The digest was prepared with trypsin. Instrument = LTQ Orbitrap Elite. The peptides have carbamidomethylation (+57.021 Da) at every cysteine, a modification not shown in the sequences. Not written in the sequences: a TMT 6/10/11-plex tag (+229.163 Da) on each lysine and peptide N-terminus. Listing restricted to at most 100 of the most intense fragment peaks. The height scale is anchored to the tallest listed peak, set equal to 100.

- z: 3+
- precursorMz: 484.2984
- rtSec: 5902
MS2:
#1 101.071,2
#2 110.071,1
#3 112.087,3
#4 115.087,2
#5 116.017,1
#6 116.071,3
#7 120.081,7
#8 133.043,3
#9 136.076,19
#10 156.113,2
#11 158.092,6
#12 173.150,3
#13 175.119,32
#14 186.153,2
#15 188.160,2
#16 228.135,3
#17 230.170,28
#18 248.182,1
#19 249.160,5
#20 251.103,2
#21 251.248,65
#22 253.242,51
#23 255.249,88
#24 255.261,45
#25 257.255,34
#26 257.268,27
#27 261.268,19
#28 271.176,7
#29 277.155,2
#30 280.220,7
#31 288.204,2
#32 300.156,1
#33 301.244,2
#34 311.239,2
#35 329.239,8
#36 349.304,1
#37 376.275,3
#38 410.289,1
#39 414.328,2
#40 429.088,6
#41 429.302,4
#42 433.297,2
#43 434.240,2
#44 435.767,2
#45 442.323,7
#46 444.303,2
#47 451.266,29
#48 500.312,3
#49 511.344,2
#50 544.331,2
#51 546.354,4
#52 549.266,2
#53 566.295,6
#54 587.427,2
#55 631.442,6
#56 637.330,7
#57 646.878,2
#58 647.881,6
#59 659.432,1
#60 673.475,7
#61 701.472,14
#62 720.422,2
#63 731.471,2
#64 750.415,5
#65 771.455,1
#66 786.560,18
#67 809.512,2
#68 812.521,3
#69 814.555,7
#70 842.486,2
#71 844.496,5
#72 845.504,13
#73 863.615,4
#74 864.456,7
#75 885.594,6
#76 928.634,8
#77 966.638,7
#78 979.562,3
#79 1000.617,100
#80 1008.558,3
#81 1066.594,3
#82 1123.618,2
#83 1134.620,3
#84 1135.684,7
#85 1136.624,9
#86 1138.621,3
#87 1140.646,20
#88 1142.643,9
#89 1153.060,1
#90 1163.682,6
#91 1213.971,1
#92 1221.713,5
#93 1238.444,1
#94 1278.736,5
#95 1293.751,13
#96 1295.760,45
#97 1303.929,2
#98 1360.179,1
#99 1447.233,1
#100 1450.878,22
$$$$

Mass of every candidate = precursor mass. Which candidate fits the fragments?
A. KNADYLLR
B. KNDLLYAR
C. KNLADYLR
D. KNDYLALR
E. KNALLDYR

(C)

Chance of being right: 0.99
Fragment ions: 175.119 (y1), 288.204 (y2), 451.266 (y3), 566.295 (y4), 637.330 (y5), 750.415 (y6), 864.456 (y7), 587.427 (b1), 701.472 (b2), 814.555 (b3), 885.594 (b4), 1000.617 (b5), 1163.682 (b6), 158.092 (y1-NH3), 271.176 (y2-NH3), 434.240 (y3-NH3), 549.266 (y4-NH3), 673.475 (a2), 786.560 (a3), 1135.684 (a6), 1450.878 (precursor), 300.156 (internal-LAD), 112.087 (immonium R-NH3), 136.076 (immonium Y), 230.170 (tag ion)